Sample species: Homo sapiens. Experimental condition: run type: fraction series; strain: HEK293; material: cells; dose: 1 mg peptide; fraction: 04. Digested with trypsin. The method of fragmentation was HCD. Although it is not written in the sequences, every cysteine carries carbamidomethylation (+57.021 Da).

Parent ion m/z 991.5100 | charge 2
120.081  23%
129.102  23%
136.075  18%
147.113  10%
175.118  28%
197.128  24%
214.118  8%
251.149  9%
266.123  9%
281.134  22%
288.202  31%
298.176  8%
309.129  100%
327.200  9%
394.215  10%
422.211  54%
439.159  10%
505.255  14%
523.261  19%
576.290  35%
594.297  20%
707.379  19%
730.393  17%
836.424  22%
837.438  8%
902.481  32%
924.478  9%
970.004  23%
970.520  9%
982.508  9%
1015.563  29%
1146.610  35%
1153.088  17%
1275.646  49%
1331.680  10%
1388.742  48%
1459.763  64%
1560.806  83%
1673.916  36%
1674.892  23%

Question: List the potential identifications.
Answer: (carb)-GAHLTALEMLTAFASHIR
Probability correct: 99%

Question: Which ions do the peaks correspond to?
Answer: y1 (175.118), y2 (288.202), y6 (730.393), y8 (902.481), y9 (1015.563), y10 (1146.610), y11 (1275.646), y12 (1388.742), y13 (1459.763), y14 (1560.806), b3 (309.129), b4 (422.211), b5 (523.261), b6 (594.297), b7 (707.379), b8 (836.424), b5-H2O (505.255), b6-H2O (576.290), a3 (281.134), a4 (394.215), precursor-H2O^2 (982.508), int(HL) (251.149), imm. F (120.081)

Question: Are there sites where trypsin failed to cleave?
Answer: None.

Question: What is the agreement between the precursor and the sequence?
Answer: m/z calculated: 991.5175. Resulting error: -7.5 ppm.

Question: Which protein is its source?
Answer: Large ribosomal subunit protein mL53 (MRPL53, Q96EL3), residues 78 to 95.